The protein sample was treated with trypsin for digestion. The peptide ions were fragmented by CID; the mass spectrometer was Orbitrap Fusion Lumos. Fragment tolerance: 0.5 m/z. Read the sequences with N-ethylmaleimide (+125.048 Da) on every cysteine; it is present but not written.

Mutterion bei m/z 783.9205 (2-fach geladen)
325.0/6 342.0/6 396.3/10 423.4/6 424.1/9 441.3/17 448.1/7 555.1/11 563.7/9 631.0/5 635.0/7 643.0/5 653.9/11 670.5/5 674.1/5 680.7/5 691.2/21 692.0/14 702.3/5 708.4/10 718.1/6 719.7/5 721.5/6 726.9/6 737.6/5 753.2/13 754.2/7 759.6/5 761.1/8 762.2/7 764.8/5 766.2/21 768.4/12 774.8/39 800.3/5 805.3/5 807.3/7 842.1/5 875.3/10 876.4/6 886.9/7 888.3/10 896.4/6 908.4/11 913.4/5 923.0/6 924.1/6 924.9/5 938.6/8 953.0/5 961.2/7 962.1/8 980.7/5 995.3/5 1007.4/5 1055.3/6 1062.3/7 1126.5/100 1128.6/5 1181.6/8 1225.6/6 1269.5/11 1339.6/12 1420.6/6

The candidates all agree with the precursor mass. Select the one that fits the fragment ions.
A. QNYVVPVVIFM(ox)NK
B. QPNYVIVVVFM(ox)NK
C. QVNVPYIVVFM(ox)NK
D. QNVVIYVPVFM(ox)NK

C, i.e. QVNVPYIVVFM(ox)NK.

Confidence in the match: firm, 99%
Interpreted peaks: y4 (555.1), y6 (753.2), y9 (1126.5), y9^2 (563.7), y10 (1225.6), y11 (1339.6), b3 (342.0), b4 (441.3), b8 (913.4), b12 (1420.6), b3-17 (325.0), b4-17 (424.1), b8-17 (896.4), b9-17 (995.3), p-18^2 (774.8), y6 iso1 (754.2)